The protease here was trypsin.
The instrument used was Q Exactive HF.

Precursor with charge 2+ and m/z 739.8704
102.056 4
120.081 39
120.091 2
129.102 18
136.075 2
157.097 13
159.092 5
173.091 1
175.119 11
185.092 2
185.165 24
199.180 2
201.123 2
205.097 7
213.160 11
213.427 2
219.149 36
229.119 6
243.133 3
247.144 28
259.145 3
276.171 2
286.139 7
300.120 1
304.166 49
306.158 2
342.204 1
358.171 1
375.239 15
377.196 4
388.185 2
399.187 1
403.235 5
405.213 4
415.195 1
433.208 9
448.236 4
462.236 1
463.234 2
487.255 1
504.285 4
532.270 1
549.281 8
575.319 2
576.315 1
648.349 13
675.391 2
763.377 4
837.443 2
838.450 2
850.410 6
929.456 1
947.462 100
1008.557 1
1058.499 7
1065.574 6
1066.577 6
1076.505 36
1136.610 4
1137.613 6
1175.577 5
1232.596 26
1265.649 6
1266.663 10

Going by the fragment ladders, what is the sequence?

Precursor at m/z 739.8704 and 2+, hence neutral mass 1477.726 Da.

From the C-terminus, the y series, with water plus one proton (19.018) as its origin:
y1 175.119: +156.101 = R
y2 306.158: +131.039 = M
y3 377.196: +71.038 = A
y4 448.236: +71.040 = A
y5 549.281: +101.045 = T
y6 648.349: +99.068 = V
y7 763.377: +115.028 = D
y8 850.410: +87.033 = S
y9 947.462: +97.052 = P
y10 1076.505: +129.043 = E
y11 1175.577: +99.072 = V
y12 1232.596: +57.019 = G
The gap from the last y ion to the whole peptide (MH+) is 246.14, which corresponds to a gap consistent with F + V

b ions read from the N-terminal end; the starting point is a proton (1.007):
b2 247.144: +246.137 = a gap consistent with F + V
b3 304.166: +57.022 = G
b4 403.235: +99.069 = V

These steps get as far as <246.137>GVEPSDVTAAMR, leaving the gaps open.

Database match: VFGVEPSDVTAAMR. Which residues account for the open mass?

- VF: calculated 246.137, observed 246.137
Calculated mass 1477.724 Da; observed 1477.726 Da.

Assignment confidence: near certain, 99%
Peak assignments: 102.06 imm(E) | 120.08 imm(F) | 129.10 internal GV-CO | 157.10 internal GV | 173.09 internal TA | 175.12 y1 | 185.09 internal PS | 201.12 internal VT | 205.10 internal FG | 219.15 a2 | 229.12 internal VE | 247.14 b2 | 276.17 a3 | 286.14 internal GVE | 300.12 internal PSD | 304.17 b3 | 306.16 y2 | 375.24 a4 | 377.20 y3 | 399.19 internal PSDV | 403.24 b4 | 433.21 internal FGVE | 448.24 y4 | 549.28 y5 | 648.35 y6 | 763.38 y7 | 850.41 y8 | 929.46 y9-H2O | 947.46 y9 | 1058.50 y10-H2O | 1076.51 y10 | 1175.58 y11 | 1232.60 y12
Probable second peptide in the scan: VIEAGGLYVLGTER (2+), giving 213.16 b2 | 342.20 b3 | 405.21 y3 | 575.32 y5 | 837.44 y7